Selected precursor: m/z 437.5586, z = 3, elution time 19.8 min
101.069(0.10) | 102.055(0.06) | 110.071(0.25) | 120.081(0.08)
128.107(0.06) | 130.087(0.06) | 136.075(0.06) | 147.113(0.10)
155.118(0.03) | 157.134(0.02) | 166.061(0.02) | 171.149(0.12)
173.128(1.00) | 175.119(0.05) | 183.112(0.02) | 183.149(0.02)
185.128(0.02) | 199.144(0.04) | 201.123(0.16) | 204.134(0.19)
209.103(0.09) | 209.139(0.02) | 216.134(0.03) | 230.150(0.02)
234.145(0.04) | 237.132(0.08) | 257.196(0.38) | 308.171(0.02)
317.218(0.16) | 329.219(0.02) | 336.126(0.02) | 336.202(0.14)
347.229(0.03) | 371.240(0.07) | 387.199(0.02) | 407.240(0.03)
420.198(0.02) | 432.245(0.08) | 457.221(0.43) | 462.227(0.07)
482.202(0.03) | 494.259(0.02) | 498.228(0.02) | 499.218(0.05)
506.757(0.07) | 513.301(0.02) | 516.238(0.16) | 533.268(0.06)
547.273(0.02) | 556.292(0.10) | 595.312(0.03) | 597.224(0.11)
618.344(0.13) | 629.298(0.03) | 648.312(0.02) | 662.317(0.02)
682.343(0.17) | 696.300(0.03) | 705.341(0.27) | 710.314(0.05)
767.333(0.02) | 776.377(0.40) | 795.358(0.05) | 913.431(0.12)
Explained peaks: 147.113 y1+, 234.145 y2+, 347.229 y3+, 494.259 y4+, 595.312 y5+, 682.343 y6+, 216.134 b2+, 387.199 b4+, 516.238 b5+, 130.087 y1-NH3+, 329.219 y3-H2O+, 618.344 y6-CH4SO+, 498.228 b5-H2O+, 499.218 b5-NH3+, 102.055 imm(E)
Top candidate: SKGNELSTM[Oxidation]LSK
Reliability: 90%
Formula: C53H95N15O21S | Monoisotopic mass: 1309.6548 Da | Explained intensity: 15% | Cleavages seen: 9 of 11 | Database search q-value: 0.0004 | Protein: Cytoskeleton assembly control protein SLA2 (SMACR_05400, A0A8S8ZMF4) | Precursor neutral mass: 1309.654 Da | Stretches of unproven order: S1-K2, G3-N4
Probably co-isolated: TVVVHAGTDDLGK, charge 3, m/z 437.90; its peaks: 201.123 b2+, 204.134 y2+, 317.218 y3+, 432.245 y4+, 547.273 y5+, 705.341 y7+, 776.377 y8+, 913.431 y9+

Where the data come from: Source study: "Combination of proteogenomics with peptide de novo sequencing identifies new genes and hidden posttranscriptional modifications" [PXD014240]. Biological source: Sordaria macrospora. Sample details: strain: R19027 (wild type); genotype: wild type; genome: PRJNA391581; material: mycelium; time: 7 days; medium: BMM liquid medium; method: trypsin digestion, pH 8. Cleaved with trypsin.